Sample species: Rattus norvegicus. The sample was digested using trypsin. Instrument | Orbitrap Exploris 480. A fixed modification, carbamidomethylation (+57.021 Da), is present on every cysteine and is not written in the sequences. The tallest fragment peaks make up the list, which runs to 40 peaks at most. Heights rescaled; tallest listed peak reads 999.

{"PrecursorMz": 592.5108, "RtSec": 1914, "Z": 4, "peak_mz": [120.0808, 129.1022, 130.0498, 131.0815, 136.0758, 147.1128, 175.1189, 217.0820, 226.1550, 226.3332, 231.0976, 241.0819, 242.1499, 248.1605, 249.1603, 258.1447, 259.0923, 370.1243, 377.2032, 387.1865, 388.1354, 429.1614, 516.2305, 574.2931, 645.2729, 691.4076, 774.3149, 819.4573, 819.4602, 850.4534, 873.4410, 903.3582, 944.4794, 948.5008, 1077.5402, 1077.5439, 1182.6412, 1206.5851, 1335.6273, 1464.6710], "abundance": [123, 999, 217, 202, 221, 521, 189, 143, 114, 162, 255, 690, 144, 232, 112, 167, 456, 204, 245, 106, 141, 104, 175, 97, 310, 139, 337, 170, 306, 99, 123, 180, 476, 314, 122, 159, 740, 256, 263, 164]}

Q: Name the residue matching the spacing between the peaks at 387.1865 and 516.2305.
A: The residue matching the gap of 129.0440 is glutamate (E), residue mass 129.0426.

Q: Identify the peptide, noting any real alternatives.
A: {"KEEEEEEEEEEEGASKEVTK": "firm"}

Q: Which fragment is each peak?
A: 129.1022 is y1-H2O, 147.1128 is y1, 774.3149 is b6, 948.5008 is y9, 645.2729 is b5, 1335.6273 is y12, 1206.5851 is y11, 248.1605 is y2, 370.1243 is internal EEE-H2O, 903.3582 is b7, 516.2305 is b4, 819.4573 is y8, 258.1447 is b2, 1464.6710 is y13, 1077.5439 is y10, 388.1354 is internal EEE, 387.1865 is b3

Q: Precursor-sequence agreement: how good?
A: The theoretical value, m/z 592.5106, yields a relative error of +0.3 ppm.